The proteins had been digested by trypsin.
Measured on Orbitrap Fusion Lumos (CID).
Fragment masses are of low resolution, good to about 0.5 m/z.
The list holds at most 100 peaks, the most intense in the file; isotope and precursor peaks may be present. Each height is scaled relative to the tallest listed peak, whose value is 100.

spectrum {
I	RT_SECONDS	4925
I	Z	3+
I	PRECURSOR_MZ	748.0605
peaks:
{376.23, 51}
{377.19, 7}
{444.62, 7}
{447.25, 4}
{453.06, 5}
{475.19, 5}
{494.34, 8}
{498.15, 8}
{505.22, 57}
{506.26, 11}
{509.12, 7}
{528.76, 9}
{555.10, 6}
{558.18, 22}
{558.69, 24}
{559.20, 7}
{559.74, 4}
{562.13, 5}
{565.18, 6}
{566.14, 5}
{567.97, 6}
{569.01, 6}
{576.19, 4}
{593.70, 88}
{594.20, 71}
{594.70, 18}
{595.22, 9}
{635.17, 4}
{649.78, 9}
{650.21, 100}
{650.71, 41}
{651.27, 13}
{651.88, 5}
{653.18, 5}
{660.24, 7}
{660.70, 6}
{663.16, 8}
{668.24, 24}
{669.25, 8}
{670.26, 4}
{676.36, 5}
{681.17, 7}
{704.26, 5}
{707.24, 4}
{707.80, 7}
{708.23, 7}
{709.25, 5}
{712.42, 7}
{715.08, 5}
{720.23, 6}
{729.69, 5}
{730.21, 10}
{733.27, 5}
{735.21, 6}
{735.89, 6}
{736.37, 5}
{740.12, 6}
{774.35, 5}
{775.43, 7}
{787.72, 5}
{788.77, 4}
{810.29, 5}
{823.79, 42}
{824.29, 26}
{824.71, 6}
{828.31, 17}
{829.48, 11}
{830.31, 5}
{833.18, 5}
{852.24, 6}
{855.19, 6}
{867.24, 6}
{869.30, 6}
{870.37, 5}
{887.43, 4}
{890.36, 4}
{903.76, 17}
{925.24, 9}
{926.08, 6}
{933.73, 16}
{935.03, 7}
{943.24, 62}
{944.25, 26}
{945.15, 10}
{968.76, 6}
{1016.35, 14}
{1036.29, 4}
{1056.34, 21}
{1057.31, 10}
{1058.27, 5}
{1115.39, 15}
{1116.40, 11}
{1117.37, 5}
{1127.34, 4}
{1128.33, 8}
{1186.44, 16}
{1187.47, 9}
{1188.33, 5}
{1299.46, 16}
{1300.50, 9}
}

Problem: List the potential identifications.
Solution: (tmt)-GDLSTALEVAIDC(cam)YEK(tmt) [high]

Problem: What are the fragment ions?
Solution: [(376.23, "y1"), (505.22, "y2"), (668.24, "y3"), (828.31, "y4"), (943.24, "y5"), (1056.34, "y6"), (528.76, "y6^2"), (1127.34, "y7"), (774.35, "b6"), (887.43, "b7"), (1016.35, "b8"), (1115.39, "b9"), (558.69, "b9^2"), (1186.44, "b10"), (593.70, "b10^2"), (1299.46, "b11"), (650.21, "b11^2"), (787.72, "b13^2"), (933.73, "b15^2"), (377.19, "y1 iso1"), (506.26, "y2 iso1"), (669.25, "y3 iso1"), (829.48, "y4 iso1"), (944.25, "y5 iso1"), (1057.31, "y6 iso1"), (1116.40, "b9 iso1"), (1187.47, "b10 iso1"), (1300.50, "b11 iso1")]

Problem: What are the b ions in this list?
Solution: b6, b7, b8, b9, b10, b11, b13 and b15.

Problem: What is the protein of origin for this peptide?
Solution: Leucine-rich PPR motif-containing protein, mitochondrial (LRPPRC, P42704, Homo sapiens), residues 836 to 851.

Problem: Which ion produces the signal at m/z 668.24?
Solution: What appears at m/z 668.24 is y3, namely the last 3 residues (YEK), charge 1+.

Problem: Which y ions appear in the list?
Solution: y1, y2, y3, y4, y5, y6 and y7.